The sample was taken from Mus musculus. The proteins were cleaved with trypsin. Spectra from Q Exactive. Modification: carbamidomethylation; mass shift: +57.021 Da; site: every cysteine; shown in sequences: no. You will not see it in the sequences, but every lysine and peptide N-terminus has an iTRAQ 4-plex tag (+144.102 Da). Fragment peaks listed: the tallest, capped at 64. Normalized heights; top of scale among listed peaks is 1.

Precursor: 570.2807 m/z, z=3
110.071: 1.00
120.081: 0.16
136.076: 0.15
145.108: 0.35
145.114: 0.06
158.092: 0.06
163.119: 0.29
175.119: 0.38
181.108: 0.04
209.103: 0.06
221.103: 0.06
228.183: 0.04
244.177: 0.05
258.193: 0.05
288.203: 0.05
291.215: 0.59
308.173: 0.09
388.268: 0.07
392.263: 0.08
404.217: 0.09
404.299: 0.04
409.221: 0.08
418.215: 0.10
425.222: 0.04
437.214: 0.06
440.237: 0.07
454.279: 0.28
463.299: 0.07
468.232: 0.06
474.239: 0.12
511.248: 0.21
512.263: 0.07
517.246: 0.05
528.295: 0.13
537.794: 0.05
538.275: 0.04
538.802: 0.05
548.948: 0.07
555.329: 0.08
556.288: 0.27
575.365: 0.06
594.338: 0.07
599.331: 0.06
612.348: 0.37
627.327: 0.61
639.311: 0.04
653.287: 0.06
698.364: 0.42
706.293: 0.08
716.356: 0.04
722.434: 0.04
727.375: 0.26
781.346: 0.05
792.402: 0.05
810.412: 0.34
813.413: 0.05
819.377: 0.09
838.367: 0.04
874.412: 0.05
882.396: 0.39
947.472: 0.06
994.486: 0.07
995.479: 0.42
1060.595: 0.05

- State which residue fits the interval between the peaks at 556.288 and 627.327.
  Spacing 71.039 -> alanine (A), residue mass 71.037.

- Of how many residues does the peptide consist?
  Residue count: 12.

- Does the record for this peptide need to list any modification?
  Yes: oxidation on M7.

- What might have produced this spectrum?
  YTFAAHM(ox)DGTYK
Confidence in the match: almost certain, 99%
Close rivals: none found

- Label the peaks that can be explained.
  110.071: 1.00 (H immonium)
120.081: 0.16 (F immonium)
136.076: 0.15 (Y immonium)
145.108: 0.35 (intact tag)
145.114: 0.06 (unassigned)
158.092: 0.06 (unassigned)
163.119: 0.29 (unassigned)
175.119: 0.38 (unassigned)
181.108: 0.04 (internal-AH-CO)
209.103: 0.06 (internal-AH)
221.103: 0.06 (unassigned)
228.183: 0.04 (unassigned)
244.177: 0.05 (unassigned)
258.193: 0.05 (unassigned)
288.203: 0.05 (unassigned)
291.215: 0.59 (y1)
308.173: 0.09 (b1)
388.268: 0.07 (unassigned)
392.263: 0.08 (unassigned)
404.217: 0.09 (unassigned)
404.299: 0.04 (unassigned)
409.221: 0.08 (b2)
418.215: 0.10 (b6++)
425.222: 0.04 (unassigned)
437.214: 0.06 (unassigned)
440.237: 0.07 (unassigned)
454.279: 0.28 (y2)
463.299: 0.07 (unassigned)
468.232: 0.06 (unassigned)
474.239: 0.12 (unassigned)
511.248: 0.21 (unassigned)
512.263: 0.07 (unassigned)
517.246: 0.05 (unassigned)
528.295: 0.13 (a3)
537.794: 0.05 (unassigned)
538.275: 0.04 (b3-H2O)
538.802: 0.05 (unassigned)
548.948: 0.07 (p-CH4SO+++)
555.329: 0.08 (y3)
556.288: 0.27 (b3)
575.365: 0.06 (unassigned)
594.338: 0.07 (y4-H2O)
599.331: 0.06 (a4)
612.348: 0.37 (y4)
627.327: 0.61 (b4)
639.311: 0.04 (unassigned)
653.287: 0.06 (unassigned)
698.364: 0.42 (b5)
706.293: 0.08 (unassigned)
716.356: 0.04 (unassigned)
722.434: 0.04 (unassigned)
727.375: 0.26 (y5)
781.346: 0.05 (unassigned)
792.402: 0.05 (unassigned)
810.412: 0.34 (y6-CH4SO)
813.413: 0.05 (unassigned)
819.377: 0.09 (unassigned)
838.367: 0.04 (unassigned)
874.412: 0.05 (y6)
882.396: 0.39 (unassigned)
947.472: 0.06 (y7-CH4SO)
994.486: 0.07 (unassigned)
995.479: 0.42 (unassigned)
1060.595: 0.05 (unassigned)